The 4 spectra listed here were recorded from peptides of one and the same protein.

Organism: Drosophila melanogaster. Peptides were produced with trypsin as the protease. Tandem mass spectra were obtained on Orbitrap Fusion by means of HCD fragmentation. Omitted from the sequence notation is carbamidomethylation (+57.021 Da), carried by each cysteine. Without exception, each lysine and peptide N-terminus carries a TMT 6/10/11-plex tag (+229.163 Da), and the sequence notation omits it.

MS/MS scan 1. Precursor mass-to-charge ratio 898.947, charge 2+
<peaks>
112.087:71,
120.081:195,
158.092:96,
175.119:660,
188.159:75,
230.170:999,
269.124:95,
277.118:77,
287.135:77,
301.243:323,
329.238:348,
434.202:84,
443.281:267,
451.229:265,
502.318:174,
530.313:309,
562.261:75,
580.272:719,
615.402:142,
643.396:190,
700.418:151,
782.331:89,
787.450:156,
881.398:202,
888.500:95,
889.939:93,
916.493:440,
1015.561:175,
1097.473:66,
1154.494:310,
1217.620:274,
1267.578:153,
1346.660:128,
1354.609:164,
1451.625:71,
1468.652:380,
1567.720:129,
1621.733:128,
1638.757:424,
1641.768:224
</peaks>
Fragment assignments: {"175.119": "y1+", "451.229": "y3+", "580.272": "y4+", "782.331": "y6+", "881.398": "y7+", "1097.473": "y9+", "1154.494": "y10+", "1267.578": "y11+", "1354.609": "y12+", "1468.652": "y13+", "329.238": "b1+", "443.281": "b2+", "530.313": "b3+", "643.396": "b4+", "700.418": "b5+", "787.450": "b6+", "916.493": "b7+", "1015.561": "b8+", "1217.620": "b10+", "1346.660": "b11+", "158.092": "y1-NH3+", "287.135": "y2-NH3+", "434.202": "y3-NH3+", "562.261": "y4-H2O+", "1451.625": "y13-NH3+", "301.243": "a1+", "502.318": "a3+", "615.402": "a4+", "888.500": "a7+", "889.939": "precursor-H2O++", "277.118": "internal EF", "112.087": "Imm-R-NH3", "120.081": "Imm-F", "230.170": "intact tag"}
Candidates, best first:
1. VNSLGSEVSDEFER | very high

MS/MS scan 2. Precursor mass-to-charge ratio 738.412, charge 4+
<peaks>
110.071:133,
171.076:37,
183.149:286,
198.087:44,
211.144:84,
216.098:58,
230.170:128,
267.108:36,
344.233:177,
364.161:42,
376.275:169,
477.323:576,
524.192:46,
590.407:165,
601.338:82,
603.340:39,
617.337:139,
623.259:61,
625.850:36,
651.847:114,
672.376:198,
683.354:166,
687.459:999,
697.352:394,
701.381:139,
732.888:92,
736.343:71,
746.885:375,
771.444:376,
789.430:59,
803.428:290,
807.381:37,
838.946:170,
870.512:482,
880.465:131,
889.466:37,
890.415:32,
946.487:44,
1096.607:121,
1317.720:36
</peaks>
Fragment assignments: {"376.275": "y1+", "477.323": "y2+", "590.407": "y3+", "687.459": "y4+", "344.233": "y4++", "601.338": "b3+", "672.376": "b4+", "771.444": "b5+", "870.512": "b6+", "1096.607": "b8+", "617.337": "b9++", "697.352": "b10++", "746.885": "b11++", "803.428": "b12++", "838.946": "b13++", "889.466": "b14++", "946.487": "b15++", "880.465": "b14-H2O++", "183.149": "internal IP-CO", "198.087": "internal TN-H2O", "211.144": "internal IP", "216.098": "internal TN", "267.108": "internal EH", "364.161": "internal PEH", "524.192": "internal PEHC", "623.259": "internal PEHCV", "736.343": "internal PEHCVI", "110.071": "Imm-H", "230.170": "intact tag"}
Candidates, best first:
1. ELEAVVPEHCVIATNTSAIPITK | very high

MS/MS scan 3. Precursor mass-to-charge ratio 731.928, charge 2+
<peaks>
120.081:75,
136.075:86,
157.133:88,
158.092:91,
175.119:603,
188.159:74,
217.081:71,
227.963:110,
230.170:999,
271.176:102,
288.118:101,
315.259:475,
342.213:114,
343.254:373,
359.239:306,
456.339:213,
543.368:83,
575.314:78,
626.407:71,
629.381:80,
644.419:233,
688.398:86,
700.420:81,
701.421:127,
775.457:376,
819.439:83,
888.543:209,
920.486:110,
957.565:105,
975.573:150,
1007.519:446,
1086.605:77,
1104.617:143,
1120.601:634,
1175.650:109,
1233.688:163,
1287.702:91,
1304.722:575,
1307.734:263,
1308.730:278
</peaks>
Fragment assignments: {"175.119": "y1+", "359.239": "y3+", "575.314": "y5+", "688.398": "y6+", "819.439": "y7+", "920.486": "y8+", "1007.519": "y9+", "1120.601": "y10+", "343.254": "b1+", "456.339": "b2+", "543.368": "b3+", "644.419": "b4+", "775.457": "b5+", "888.543": "b6+", "975.573": "b7+", "1104.617": "b8+", "1175.650": "b9+", "158.092": "y1-NH3+", "271.176": "y2-NH3+", "342.213": "y3-NH3+", "626.407": "b4-H2O+", "957.565": "b7-H2O+", "1086.605": "b8-H2O+", "315.259": "a1+", "217.081": "internal SE", "288.118": "internal SEA", "230.170": "intact tag"}
Candidates, best first:
1. ILSTMLSEAIR | very high

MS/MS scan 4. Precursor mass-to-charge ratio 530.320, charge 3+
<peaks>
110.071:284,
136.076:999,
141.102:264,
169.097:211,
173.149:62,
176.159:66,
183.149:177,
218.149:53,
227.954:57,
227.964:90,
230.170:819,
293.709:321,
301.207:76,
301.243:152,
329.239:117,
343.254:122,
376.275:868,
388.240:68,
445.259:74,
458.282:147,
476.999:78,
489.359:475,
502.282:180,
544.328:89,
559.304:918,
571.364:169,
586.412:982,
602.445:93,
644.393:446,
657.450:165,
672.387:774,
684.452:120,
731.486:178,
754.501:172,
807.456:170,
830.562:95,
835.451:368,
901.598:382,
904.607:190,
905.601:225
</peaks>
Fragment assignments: {"376.275": "y1+", "489.359": "y2+", "586.412": "y3+", "293.709": "y3++", "657.450": "y4+", "754.501": "y5+", "301.207": "b1+", "388.240": "b2+", "502.282": "b3+", "559.304": "b4+", "672.387": "b5+", "835.451": "b6+", "644.393": "a5+", "807.456": "a6+", "141.102": "internal PA-CO", "169.097": "internal PA", "136.076": "Imm-Y", "230.170": "intact tag"}
Candidates, best first:
1. ASNGLYPAPLK | very high

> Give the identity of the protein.
Trifunctional enzyme subunit alpha, mitochondrial (Mtpalpha, Q9V397).

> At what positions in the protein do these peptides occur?
VNSLGSEVSDEFER (72-85), ASNGLYPAPLK (305-315), ELEAVVPEHCVIATNTSAIPITK (473-495), ILSTMLSEAIR (562-572).

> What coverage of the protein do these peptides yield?
Out of 783 residues, 59; that is 8%.